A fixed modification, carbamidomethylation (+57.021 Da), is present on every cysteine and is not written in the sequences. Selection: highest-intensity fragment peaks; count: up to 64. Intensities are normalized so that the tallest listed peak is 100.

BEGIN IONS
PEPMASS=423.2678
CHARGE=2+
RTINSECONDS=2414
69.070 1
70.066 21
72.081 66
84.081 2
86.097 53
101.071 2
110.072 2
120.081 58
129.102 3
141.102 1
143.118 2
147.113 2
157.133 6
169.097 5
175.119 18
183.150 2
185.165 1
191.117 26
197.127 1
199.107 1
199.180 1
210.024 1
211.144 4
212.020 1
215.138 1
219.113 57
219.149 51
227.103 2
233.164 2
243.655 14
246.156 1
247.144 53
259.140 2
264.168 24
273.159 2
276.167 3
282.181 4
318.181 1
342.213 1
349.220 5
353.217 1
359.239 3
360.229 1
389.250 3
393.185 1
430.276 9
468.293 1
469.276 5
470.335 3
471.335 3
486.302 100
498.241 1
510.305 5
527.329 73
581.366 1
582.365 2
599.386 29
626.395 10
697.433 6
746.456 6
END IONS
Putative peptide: VFIPLTR (confidence 99%)
Mods: none
Precursor error: +4.7 ppm
Share of listed intensity explained: 65%
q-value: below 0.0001
Taxon: Amycolatopsis mediterranei
Neutral mass: 844.521 Da
Order not shown by the fragments: none
Assigned peaks: 486.30 -> y4 | 72.08 -> V immonium | 120.08 -> F immonium | 86.10 -> L/I immonium | 247.14 -> b2 | 219.15 -> a2 | 599.39 -> y5 | 70.07 -> P immonium | 175.12 -> y1 | 243.66 -> y4(2+) | 746.46 -> y6 | 469.28 -> y4-NH3 | 211.14 -> IP internal | 389.25 -> y3 | 276.17 -> y2 | 259.14 -> y2-NH3 | 183.15 -> IP-CO internal | 582.37 -> y5-NH3 | 197.13 -> LT-H2O internal | 360.23 -> b3 | 215.14 -> LT internal | 468.29 -> y4-H2O
Probably co-isolated: FAVPALAR, charge 2, m/z 422.76; its peaks: 219.11 -> b2 | 246.16 -> y2 | 318.18 -> b3 | 359.24 -> y3 | 430.28 -> y4 | 527.33 -> y5 | 626.40 -> y6 | 697.43 -> y7

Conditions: Sample from Amycolatopsis mediterranei S699. Recorded for this sample: material: cells. The protein sample was treated with trypsin for digestion. Analysis was carried out on Q Exactive.